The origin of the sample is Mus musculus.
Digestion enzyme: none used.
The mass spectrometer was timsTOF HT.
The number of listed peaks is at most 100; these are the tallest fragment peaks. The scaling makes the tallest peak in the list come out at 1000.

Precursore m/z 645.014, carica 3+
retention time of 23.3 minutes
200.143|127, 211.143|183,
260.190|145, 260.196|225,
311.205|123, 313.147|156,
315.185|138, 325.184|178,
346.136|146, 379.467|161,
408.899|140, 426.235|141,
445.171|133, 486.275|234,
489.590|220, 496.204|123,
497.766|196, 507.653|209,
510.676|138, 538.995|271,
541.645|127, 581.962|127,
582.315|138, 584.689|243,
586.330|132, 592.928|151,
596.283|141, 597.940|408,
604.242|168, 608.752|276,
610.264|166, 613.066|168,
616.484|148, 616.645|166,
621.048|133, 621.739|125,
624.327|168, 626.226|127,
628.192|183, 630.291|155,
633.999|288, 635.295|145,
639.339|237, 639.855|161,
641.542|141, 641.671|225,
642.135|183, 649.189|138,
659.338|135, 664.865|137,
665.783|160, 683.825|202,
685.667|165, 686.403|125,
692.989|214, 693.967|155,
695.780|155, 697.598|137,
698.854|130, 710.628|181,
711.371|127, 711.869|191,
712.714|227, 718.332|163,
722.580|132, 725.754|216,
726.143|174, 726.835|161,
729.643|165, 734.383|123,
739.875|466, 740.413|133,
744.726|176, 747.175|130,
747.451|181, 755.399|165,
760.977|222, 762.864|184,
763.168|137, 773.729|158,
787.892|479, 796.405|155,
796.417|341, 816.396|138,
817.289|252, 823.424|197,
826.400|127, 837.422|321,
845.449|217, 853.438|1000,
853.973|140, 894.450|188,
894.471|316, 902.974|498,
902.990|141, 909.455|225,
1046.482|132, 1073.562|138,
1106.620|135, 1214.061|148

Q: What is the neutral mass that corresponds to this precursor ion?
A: (m/z − 1.00728) × 3 = 1932.020 Da.

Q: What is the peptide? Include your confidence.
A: KVNIGSSFENRPMNVLK, probability 0.99

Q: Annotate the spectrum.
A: {"260.196": "y2", "486.275": "y8²⁺", "624.327": "y10²⁺", "711.371": "y12²⁺", "739.875": "y13²⁺", "796.417": "y14²⁺", "853.438": "y15²⁺", "902.974": "y16²⁺", "787.892": "b14²⁺", "837.422": "b15²⁺", "659.338": "y11-NH3²⁺", "894.450": "y16-NH3²⁺", "211.143": "b2-NH3", "325.184": "b3-NH3", "639.339": "precursor-NH3³⁺", "711.869": "y12²⁺+i"}

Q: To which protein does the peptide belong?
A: Carboxypeptidase A2 (Cpa2, Q504N0), residues 144 to 160.

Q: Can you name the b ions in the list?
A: b14 and b15.

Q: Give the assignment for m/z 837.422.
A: That peak, m/z 837.422, is b15²⁺: the first 15 residues (KVNIGSSFENRPMNV), charge 2+.